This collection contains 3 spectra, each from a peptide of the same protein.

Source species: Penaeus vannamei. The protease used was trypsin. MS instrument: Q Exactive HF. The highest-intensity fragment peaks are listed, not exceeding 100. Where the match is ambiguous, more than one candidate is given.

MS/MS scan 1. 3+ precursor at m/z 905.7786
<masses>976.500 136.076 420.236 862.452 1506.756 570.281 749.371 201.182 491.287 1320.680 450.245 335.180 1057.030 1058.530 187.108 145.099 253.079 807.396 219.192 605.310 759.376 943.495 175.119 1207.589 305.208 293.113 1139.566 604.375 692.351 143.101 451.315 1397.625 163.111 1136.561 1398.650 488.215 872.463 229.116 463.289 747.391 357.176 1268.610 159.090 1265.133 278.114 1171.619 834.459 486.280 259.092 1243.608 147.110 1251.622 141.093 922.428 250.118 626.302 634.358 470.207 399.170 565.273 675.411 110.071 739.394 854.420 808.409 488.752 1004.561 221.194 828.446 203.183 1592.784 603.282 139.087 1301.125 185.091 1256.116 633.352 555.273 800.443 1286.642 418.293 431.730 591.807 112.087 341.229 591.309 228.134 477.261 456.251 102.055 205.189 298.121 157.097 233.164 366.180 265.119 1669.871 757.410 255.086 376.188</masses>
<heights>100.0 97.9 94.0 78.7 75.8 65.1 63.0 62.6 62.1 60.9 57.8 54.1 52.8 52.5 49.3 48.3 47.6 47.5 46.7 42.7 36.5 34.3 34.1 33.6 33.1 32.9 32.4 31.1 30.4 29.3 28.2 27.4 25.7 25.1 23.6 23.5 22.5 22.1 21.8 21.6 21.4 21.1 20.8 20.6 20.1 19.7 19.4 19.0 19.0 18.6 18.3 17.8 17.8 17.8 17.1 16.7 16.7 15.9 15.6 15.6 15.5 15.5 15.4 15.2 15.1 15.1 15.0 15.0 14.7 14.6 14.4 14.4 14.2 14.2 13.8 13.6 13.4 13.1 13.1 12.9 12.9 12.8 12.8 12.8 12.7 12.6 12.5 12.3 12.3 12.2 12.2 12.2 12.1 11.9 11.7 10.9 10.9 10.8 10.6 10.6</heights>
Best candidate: (itraq8)-DGQSGINYEEFLDALRPSMTAP
Match confidence: 99%
Assigned peaks: E immonium (102.055), R-NH3 immonium (112.087), Y immonium (136.076), y(2) (187.108), internal-ALR (341.229), internal-FLD (376.188), b(1) (420.236), b(2) (477.261), y(5)-H2O (488.215), y(6) (603.282), b(3) (605.310), b(4) (692.351), b(5) (749.371), y(7) (759.376), a(6) (834.459), b(6) (862.452), y(8) (872.463), y(9) (943.495), b(7) (976.500), b(16)++ (1057.030), y(10) (1058.530), b(8) (1139.566), y(11) (1171.619), b(20)-H2O++ (1256.116), b(20)++ (1265.133), b(9) (1268.610), b(10) (1397.625)

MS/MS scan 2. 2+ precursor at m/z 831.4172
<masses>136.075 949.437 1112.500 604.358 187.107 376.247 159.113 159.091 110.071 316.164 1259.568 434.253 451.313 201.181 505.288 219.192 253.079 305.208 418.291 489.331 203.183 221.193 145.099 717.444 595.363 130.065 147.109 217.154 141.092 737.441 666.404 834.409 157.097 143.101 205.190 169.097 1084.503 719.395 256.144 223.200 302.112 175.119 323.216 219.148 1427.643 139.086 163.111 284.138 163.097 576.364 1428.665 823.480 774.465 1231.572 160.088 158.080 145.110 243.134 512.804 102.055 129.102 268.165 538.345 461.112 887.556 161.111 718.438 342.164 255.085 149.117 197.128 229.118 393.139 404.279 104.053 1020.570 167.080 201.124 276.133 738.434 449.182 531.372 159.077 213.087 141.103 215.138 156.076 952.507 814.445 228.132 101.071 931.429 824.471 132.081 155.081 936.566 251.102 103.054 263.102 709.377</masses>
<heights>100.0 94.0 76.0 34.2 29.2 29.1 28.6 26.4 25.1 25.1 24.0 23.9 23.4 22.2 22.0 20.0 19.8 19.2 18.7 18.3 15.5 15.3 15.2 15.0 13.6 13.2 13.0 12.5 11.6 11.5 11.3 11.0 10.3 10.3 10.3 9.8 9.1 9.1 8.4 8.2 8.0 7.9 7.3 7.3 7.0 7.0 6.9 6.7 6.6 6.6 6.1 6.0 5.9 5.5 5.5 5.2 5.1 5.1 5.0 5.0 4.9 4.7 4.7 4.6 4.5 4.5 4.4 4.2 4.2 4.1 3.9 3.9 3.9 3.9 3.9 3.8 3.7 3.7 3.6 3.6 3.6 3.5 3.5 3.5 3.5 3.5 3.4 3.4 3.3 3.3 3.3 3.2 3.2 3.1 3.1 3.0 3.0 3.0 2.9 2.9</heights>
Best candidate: (itraq8)-AIDDDDYFVSVV
Match confidence: 99%
Assigned peaks: Y immonium (136.075), y(2) (217.154), b(1) (376.247), internal-DDDD (461.112), b(2) (489.331), a(3) (576.364), b(3) (604.358), b(5) (834.409), b(6)-H2O (931.429), b(6) (949.437), a(7) (1084.503), b(7) (1112.500), a(8) (1231.572), b(8) (1259.568), b(10)-H2O (1427.643)

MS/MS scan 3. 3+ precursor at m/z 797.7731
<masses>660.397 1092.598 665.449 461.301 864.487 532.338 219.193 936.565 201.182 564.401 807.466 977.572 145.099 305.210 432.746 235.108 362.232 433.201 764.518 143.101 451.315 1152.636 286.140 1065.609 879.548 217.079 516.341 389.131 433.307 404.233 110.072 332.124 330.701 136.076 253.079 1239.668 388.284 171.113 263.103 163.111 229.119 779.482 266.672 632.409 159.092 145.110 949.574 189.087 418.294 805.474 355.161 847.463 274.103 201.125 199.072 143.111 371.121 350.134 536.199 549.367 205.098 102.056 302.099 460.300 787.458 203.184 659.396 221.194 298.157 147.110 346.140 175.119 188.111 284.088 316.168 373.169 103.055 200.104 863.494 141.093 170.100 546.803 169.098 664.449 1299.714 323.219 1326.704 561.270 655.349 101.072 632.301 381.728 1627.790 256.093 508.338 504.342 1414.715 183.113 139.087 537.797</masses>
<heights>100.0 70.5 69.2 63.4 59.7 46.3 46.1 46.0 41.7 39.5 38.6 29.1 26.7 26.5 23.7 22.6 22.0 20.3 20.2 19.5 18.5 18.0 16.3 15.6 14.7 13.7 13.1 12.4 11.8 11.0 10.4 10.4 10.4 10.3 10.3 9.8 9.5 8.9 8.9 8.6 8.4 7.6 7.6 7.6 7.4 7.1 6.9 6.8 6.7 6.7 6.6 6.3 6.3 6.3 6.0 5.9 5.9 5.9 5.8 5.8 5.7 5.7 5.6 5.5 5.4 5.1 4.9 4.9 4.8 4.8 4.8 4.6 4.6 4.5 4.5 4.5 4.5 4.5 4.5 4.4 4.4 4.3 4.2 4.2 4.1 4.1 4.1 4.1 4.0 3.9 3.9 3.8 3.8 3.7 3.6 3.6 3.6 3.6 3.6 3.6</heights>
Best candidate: (itraq8)-GVAQFGLDFSEGDVTK(itraq8)L
Match confidence: 99%
Assigned peaks: Q immonium (101.072), E immonium (102.056), internal-VA (171.113), internal-VT-H2O (183.113), internal-AQ (200.104), internal-VT (201.125), internal-FG (205.098), internal-LD (229.119), internal-FS (235.108), internal-SEG-H2O (256.093), internal-DF (263.103), internal-SEG (274.103), internal-EGD-H2O (284.088), internal-GLD (286.140), internal-EGD (302.099), tag ion (305.210), internal-DFS-H2O (332.124), internal-DFS (350.134), b(1) (362.232), internal-GDVT (373.169), internal-SEGD (389.131), a(2) (433.307), b(2) (461.301), a(3) (504.342), b(3) (532.338), y(2) (564.401), b(4) (660.397), y(3) (665.449), y(4) (764.518), b(5) (807.466), b(6)-NH3 (847.463), b(6) (864.487), y(5) (879.548), y(6) (936.565), a(7) (949.574), b(7) (977.572), y(7) (1065.609), b(8) (1092.598), y(8) (1152.636), b(9) (1239.668), y(9) (1299.714), b(10) (1326.704), b(13) (1627.790)

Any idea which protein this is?
Crustacean calcium-binding protein 23 (C7M84_003730, A0A3R7QTG8).

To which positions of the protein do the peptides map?
GVAQFGLDFSEGDVTKL (275-291), DGQSGINYEEFLDALRPSMTAP (298-319), AIDDDDYFVSVV (399-410).

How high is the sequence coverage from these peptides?
Of the 416 residues in the protein, the peptides cover 51, or 12%.